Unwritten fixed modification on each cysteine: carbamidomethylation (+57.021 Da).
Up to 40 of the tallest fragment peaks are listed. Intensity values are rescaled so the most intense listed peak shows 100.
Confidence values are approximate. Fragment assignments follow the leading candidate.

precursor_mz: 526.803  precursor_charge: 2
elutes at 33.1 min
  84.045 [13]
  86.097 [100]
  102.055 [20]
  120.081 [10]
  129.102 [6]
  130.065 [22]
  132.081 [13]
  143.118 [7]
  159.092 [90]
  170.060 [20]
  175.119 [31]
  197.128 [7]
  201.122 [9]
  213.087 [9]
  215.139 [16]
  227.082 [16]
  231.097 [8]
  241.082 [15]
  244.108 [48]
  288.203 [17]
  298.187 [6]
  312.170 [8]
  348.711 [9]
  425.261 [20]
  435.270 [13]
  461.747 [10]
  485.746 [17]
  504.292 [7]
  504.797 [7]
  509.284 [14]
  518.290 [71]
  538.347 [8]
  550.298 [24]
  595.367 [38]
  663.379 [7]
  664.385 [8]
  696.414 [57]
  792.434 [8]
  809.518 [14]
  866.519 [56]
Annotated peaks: 175.12 is y1; 288.20 is y2; 425.26 is y3; 538.35 is y4; 595.37 is y5; 298.19 is y5²⁺; 696.41 is y6; 348.71 is y6²⁺; 866.52 is y8; 244.11 is b2; 518.29 is prec-NH3²⁺; 197.13 is internal LT-H2O; 215.14 is internal LT; 86.10 is imm(L/I); 159.09 is imm(W)
First choice: WGLTGIHLR, 0.99
Elemental formula: C49H77N15O11; Calculated monoisotopic mass: 1051.5927 Da; Explained intensity: 65%; Taxon: Homo sapiens

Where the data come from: Organism of origin: Homo sapiens. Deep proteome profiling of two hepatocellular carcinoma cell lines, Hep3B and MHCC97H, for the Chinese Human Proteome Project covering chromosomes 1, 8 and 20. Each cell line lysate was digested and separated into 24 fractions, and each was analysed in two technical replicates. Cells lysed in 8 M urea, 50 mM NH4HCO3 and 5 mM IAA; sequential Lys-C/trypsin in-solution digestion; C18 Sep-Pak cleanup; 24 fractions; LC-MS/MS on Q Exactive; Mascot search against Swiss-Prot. Experimental condition: run type: fraction series; strain: Hep3B; material: cells; health: hepatocellular carcinoma; method: Q Exactive, data-dependent LC-MS/MS; fraction: fraction 18. Tandem mass spectra were obtained by HCD.